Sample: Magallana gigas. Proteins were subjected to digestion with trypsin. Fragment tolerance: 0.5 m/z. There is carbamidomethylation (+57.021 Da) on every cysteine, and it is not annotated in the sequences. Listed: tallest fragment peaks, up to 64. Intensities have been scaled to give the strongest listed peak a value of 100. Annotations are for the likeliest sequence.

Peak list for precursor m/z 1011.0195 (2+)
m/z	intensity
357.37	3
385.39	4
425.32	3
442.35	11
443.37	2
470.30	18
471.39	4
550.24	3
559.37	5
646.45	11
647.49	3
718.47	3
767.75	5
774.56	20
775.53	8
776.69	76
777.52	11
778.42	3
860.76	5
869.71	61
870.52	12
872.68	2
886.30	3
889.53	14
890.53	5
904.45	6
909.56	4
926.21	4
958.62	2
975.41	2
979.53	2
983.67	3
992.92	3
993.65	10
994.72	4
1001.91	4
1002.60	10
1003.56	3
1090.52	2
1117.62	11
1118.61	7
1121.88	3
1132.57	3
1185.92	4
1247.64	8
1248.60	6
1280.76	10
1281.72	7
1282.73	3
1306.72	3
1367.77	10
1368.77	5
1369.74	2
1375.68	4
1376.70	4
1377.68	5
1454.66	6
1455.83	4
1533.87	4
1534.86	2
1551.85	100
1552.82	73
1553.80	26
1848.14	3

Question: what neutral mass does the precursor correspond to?
2020.024 Da [(m/z − 1.00728) × 2].

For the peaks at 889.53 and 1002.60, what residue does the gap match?
Between the peaks lies a gap of 113.07, matching leucine or isoleucine (L/I), for which the residue mass is 113.08.

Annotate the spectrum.
559.37 (y5) | 646.45 (y6 +S) | 774.56 (y8 +GA) | 889.53 (y9 +D) | 1002.60 (y10 +L) | 1117.62 (y11 +D) | 1280.76 (y12 +Y) | 1367.77 (y13 +S) | 1454.66 (y14 +S) | 1551.85 (y15 +P) | 776.69 (y15++) | 869.71 (y16++ +W) | 926.21 (y17++ +L) | 470.30 (b4) | 904.45 (b8) | 1132.57 (b10 +DL) | 1247.64 (b11 +D) | 1375.68 (b13 +GA) | 1533.87 (y15-H2O) | 442.35 (a4) | 471.39 (b4 M+1) | 647.49 (y6 M+1) | 775.53 (y8 M+1) | 890.53 (y9 M+1) | 1003.56 (y10 M+1) | 1118.61 (y11 M+1) | 1248.60 (b11 M+1) | 1281.72 (y12 M+1) | 1368.77 (y13 M+1) | 1376.70 (b13 M+1) | 1455.83 (y14 M+1) | 1552.82 (y15 M+1)

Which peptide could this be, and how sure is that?
1. LGLWPSSYDLDGASSALLR 99%

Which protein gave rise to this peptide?
KRR1 small subunit processome component homolog (CGI_10024541, K1Q8K9), residues 479 to 497; the same sequence is also encoded elsewhere (other genes: 2).

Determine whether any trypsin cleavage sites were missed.
Missed cleavages: none.